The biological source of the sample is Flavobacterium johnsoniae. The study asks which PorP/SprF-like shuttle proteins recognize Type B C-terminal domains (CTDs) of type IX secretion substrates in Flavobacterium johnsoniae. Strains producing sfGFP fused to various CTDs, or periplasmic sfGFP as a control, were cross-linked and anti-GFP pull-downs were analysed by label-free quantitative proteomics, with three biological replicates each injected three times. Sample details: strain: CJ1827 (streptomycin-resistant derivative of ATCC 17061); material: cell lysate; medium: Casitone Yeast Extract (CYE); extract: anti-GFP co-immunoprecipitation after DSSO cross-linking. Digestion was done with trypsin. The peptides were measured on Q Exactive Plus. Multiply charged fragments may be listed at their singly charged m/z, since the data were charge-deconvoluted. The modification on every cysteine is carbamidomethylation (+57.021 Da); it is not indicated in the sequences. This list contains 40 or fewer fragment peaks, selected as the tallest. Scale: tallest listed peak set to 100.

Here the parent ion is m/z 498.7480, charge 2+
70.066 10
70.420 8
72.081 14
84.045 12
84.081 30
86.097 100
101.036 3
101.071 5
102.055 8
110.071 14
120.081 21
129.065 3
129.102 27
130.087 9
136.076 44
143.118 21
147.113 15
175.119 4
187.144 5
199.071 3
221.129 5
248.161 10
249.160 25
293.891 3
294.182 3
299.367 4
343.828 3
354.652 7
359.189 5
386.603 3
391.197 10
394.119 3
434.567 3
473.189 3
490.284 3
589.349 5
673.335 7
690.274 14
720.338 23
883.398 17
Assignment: none found